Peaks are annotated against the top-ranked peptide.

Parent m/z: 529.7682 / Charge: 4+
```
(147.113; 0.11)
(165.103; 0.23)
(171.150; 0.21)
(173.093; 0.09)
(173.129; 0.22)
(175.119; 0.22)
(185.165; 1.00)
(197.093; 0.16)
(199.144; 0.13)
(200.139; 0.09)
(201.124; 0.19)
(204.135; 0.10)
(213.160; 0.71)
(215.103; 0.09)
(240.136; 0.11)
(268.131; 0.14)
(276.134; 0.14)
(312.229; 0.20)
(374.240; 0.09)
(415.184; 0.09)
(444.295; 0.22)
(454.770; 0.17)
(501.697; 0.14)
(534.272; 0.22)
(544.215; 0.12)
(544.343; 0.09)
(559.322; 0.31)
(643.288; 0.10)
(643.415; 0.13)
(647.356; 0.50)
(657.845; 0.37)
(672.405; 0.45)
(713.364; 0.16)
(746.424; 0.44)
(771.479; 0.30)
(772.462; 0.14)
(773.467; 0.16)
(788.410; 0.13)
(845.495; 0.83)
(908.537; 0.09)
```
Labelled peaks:
175.119,y1
173.129,a2
201.124,b2
788.410,y6
Interpretation: SLQVFEETGISHSEFLHR, 60%

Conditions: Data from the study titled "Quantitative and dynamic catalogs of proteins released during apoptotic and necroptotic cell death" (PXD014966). The sample is from Homo sapiens. Enzyme: trypsin. The peptide ions were fragmented by HCD.